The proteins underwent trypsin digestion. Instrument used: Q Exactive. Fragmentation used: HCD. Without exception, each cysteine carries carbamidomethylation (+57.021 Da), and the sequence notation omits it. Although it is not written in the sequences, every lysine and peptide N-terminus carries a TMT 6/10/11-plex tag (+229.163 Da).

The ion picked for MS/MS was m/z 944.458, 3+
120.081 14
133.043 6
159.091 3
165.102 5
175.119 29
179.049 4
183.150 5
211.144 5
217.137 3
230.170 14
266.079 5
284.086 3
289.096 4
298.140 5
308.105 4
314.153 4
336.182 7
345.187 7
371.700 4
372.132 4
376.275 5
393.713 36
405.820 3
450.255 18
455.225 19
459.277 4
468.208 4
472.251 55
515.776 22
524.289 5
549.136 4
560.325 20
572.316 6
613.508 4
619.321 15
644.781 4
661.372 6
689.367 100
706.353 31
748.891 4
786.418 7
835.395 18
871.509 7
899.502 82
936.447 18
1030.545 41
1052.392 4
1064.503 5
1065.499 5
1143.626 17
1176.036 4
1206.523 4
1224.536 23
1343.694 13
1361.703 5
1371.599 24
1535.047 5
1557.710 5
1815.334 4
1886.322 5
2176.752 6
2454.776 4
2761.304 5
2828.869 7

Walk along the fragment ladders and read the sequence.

The precursor m/z of 944.458 at charge 3+ translates to a neutral mass of 2830.352 Da.

Here is the y series, read from the C-terminus and starting from water plus a proton (19.018):
y1 175.119: +156.101 = R
y? 472.251: +297.132 = a gap of unknown composition
y? 619.321: +147.070 = F
y? 706.353: +87.032 = S
y? 835.395: +129.042 = E
y? 936.447: +101.052 = T
y? 1064.503: +128.056 = Q
y? 1224.536: +160.033 = C(+57.02)
y? 1371.599: +147.063 = F
y? 1557.710: +186.111 = perhaps S + V (order unknown)
What is left from the last y ion to MH+: 1273.65 = a gap of unknown composition

Stepping through the b ions from the N-terminus, beginning from a proton (1.007):
b? 459.277: +458.270 = perhaps Q + T, after taking off the terminal +229.16 (order unknown)
b? 560.325: +101.048 = T
b? 689.367: +129.042 = E
b? 786.418: +97.051 = P
b? 899.502: +113.084 = L/I
b? 1030.545: +131.043 = M
b? 1143.626: +113.081 = L/I
b? 1361.703: +218.077 = perhaps A + M(+15.99), or M + S (order unknown)

Joining the ladders at b 1143.626 and y 1557.710: 131.03 = M
Joining the ladders at b 1361.703 and y 1557.710: 87.05 = S
Joining the ladders at b 1361.703 and y 1371.599: 99.06 = V

Sequence with mass gaps: {458.270}TEPLMLMSVFCQTESF{297.132}R. L stands for leucine or isoleucine, which have the same mass.

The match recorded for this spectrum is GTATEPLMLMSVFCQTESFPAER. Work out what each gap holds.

- (+229.16)-GTA: calculated 458.269, observed 458.270
- PAE: calculated 297.132, observed 297.132
Total: 2830.354 Da calculated, 2830.352 Da from the precursor.

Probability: 99%
Fragment assignments: 120.081 immonium F, 133.043 immonium C(cam), 175.119 y1+, 183.150 int(PL-CO), 211.144 int(PL), 230.170 tag ion, 289.096 int(CQ), 298.140 int(PAE), 308.105 int(FC), 455.225 y4-NH3+, 459.277 b3+, 472.251 y4+, 560.325 b4+, 619.321 y5+, 661.372 a5+, 689.367 b5+, 706.353 y6+, 786.418 b6+, 835.395 y7+, 871.509 a7+, 899.502 b7+, 936.447 y8+, 1030.545 b8+, 1064.503 y9+, 1065.499 y9+ iso1, 1143.626 b9+, 1206.523 y10-H2O+, 1224.536 y10+, 1343.694 b11-H2O+, 1361.703 b11+, 1371.599 y11+, 1557.710 y13+